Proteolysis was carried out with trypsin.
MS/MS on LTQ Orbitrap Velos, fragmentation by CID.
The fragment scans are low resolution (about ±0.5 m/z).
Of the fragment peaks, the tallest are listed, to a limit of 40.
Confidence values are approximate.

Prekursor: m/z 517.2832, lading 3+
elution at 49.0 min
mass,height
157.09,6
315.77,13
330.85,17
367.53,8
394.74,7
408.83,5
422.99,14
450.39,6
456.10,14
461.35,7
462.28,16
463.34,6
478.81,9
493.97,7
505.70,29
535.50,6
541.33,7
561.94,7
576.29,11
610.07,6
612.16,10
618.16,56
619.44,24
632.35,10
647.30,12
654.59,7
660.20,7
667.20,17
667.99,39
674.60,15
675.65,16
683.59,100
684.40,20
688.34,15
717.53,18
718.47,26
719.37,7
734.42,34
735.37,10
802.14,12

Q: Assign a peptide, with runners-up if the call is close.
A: AIKDLFQSADWKK
Conf.: 0.99

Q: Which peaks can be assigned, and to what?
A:
367.53	y6++
408.83	b7++
456.10	y11+++
461.35	y3+
478.81	b9-H2O++
505.70	y8++
541.33	b5+
561.94	y9++
576.29	y4+
619.44	y10++
647.30	y5+
683.59	y11++
688.34	b6+
734.42	y6+
735.37	y6+ isotope

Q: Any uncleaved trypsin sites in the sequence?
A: missed=2; after K3 and K12.

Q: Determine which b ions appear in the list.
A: b5, b6 and b7.

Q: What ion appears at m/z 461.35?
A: m/z 461.35: y3+, the last 3 residues (WKK), charge 1+.